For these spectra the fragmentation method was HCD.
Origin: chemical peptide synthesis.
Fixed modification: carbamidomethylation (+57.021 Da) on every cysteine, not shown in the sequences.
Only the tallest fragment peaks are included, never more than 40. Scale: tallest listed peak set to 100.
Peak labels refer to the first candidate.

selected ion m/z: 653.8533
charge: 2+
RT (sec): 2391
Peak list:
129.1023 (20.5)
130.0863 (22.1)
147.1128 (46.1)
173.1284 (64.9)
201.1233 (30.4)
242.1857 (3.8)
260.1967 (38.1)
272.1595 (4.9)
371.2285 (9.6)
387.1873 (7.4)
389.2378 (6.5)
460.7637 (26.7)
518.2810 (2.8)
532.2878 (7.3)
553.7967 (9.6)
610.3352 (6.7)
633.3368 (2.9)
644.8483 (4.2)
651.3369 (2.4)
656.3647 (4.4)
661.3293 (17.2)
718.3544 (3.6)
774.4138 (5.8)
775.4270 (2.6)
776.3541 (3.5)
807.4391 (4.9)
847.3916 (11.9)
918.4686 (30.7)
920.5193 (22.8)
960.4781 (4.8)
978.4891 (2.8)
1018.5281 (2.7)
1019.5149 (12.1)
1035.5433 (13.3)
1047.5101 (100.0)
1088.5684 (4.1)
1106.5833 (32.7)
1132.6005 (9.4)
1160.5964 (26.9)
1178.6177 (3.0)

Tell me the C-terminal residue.
K, that is, lysine.

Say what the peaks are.
y_1+ = 147.11; y_2+ = 260.20; y_3+ = 389.24; y_5+ = 651.34; y_6+ = 807.44; y_7+ = 920.52; y_7++ = 460.76; y_8+ = 1035.54; y_8++ = 518.28; y_9+ = 1106.58; y_9++ = 553.80; y_10++ = 610.34; b_2+ = 201.12; b_3+ = 272.16; b_4+ = 387.19; b_6+ = 656.36; b_8+ = 918.47; b_9+ = 1047.51; b_10+ = 1160.60; y_1-H2O+ = 129.10; y_1-NH3+ = 130.09; y_2-H2O+ = 242.19; y_3-H2O+ = 371.23; y_8-NH3+ = 1018.53; y_9-H2O+ = 1088.57; a_2+ = 173.13; a_9+ = 1019.51; a_10+ = 1132.60; precursor-H2O++ = 644.85; int. DIRF = 532.29

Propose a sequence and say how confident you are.
SLADIRFDEIK - 0.99

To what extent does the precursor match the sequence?
The calculated m/z comes out at 653.8537, for an error of -0.6 ppm.

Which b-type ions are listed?
b2, b3, b4, b6, b8, b9 and b10.

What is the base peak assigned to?
The peak at m/z 1047.5101 comes from b_9+, that is, the first 9 residues (SLADIRFDE), charge 1+.

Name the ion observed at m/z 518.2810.
The ion at m/z 518.2810 is y_8++, corresponding to the last 8 residues (DIRFDEIK), charge 2+.